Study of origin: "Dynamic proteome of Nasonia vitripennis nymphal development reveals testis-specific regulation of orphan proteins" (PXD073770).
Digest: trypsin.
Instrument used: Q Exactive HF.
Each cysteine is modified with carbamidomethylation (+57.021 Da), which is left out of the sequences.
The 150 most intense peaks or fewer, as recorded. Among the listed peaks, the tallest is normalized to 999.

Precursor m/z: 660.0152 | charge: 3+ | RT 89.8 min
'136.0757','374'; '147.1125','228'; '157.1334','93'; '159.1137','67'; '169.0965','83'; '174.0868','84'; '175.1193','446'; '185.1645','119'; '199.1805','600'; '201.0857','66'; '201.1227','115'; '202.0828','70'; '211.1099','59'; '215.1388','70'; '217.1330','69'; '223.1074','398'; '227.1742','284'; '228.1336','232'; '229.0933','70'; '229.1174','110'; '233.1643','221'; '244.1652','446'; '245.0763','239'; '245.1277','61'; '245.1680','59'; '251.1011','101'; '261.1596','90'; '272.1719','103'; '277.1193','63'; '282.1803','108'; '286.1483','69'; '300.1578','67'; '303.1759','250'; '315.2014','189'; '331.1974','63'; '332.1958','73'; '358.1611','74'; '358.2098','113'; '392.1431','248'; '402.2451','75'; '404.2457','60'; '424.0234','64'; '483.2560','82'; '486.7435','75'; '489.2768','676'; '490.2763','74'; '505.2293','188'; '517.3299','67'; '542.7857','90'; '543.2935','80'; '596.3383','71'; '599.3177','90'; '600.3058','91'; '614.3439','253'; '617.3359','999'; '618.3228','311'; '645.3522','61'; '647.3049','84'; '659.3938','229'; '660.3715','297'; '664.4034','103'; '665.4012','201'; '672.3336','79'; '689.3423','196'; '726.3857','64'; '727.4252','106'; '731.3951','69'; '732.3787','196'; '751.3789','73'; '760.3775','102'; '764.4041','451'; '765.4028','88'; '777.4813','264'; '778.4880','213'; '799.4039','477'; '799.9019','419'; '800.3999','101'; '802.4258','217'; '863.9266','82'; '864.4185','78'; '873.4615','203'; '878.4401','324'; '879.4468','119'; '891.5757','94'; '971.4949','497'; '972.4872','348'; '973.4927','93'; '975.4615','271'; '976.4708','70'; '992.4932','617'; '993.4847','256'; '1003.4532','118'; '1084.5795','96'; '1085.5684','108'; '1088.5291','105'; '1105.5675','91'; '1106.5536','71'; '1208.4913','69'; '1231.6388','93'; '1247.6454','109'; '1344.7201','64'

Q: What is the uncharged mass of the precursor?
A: 1977.024 Da; that is (m/z − 1.00728) times 3.

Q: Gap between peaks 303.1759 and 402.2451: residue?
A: The match is valine (V): gap 99.0692, residue mass 99.0684.

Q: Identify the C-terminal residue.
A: R, arginine.

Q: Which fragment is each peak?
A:
- 175.1193: y1
- 303.1759: y2
- 402.2451: y3
- 489.2768: y4
- 617.3359: y5
- 764.4041: y6
- 878.4401: y7
- 992.4932: y8
- 1105.5675: y9
- 1247.6454: y11
- 227.1742: b2
- 731.3951: b6
- 802.4258: b7
- 873.4615: b8
- 286.1483: y2-NH3
- 599.3177: y5-H2O
- 975.4615: y8-NH3
- 1088.5291: y9-NH3
- 600.3058: b5-H2O
- 199.1805: a2
- 201.1227: LD-CO internal
- 228.1336: LN internal
- 229.0933: NN internal
- 229.1174: LD internal
- 233.1643: FL-CO internal
- 245.0763: DE internal
- 261.1596: FL internal
- 277.1193: EF internal
- 332.1958: FLA internal
- 358.1611: LDE internal
- 392.1431: DEF internal
- 505.2293: LDEF internal
- 490.2763: y4 iso1
- 765.4028: y6 iso1
- 879.4468: y7 iso1
- 976.4708: y8-NH3 iso1

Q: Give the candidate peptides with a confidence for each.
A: LLDEFLAALNNFQSVQR
Assignment confidence: near certain, 99%
Close rivals: n/a

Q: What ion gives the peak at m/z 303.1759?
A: The identity of the m/z 303.1759 peak is y2: the last 2 residues (QR), charge 1+.